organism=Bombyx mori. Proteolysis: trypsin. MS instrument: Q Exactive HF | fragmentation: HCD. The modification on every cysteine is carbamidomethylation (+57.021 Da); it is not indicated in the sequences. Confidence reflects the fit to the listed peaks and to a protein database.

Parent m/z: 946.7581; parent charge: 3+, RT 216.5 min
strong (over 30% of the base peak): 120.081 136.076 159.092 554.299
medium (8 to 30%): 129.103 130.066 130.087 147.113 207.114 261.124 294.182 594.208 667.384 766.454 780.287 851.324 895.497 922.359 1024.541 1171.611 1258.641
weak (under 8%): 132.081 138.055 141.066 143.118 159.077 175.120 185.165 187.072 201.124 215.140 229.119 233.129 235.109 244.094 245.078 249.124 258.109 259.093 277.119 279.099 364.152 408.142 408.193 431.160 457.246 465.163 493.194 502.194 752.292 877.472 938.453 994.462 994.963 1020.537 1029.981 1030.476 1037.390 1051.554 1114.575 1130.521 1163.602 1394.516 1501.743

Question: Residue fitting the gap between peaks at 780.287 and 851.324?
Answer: Spacing 71.037 -> alanine (A), residue mass 71.037.

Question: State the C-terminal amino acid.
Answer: The residue is lysine (K).

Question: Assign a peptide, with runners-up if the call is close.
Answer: ADYDEWAADGNEGWSFEEVLPYFK
Confidence in the match: near certain, 99%

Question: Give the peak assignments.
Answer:
* 147.113 = y1
* 294.182 = y2
* 457.246 = y3
* 554.299 = y4
* 667.384 = y5
* 766.454 = y6
* 895.497 = y7
* 1024.541 = y8
* 1171.611 = y9
* 1258.641 = y10
* 1501.743 = y12
* 994.462 = y17^2+
* 1029.981 = y18^2+
* 187.072 = b2
* 465.163 = b4
* 594.208 = b5
* 780.287 = b6
* 851.324 = b7
* 922.359 = b8
* 1037.390 = b9
* 1394.516 = b13
* 129.103 = y1-H2O
* 130.087 = y1-NH3
* 159.077 = a2
* 752.292 = a6
* 201.124 = internal-EV-CO
* 207.114 = internal-SF-CO
* 229.119 = internal-EV
* 233.129 = internal-PY-CO
* 235.109 = internal-SF
* 244.094 = internal-NE
* 245.078 = internal-DE
* 249.124 = internal-FE-CO
* 258.109 = internal-AAD
* 259.093 = internal-EE
* 261.124 = internal-PY
* 277.119 = internal-FE
* 279.099 = internal-DY
* 364.152 = internal-SFE
* 408.142 = internal-YDE
* 408.193 = internal-PYF
* 431.160 = internal-DEW
* 493.194 = internal-SFEE
* 502.194 = internal-DEWA
* 120.081 = imm(F)
* 136.076 = imm(Y)
* 159.092 = imm(W)
* 994.963 = y17^2+ isotope
* 1030.476 = y18^2+ isotope

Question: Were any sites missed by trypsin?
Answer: No, none.

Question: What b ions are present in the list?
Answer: b2, b4, b5, b6, b7, b8, b9 and b13.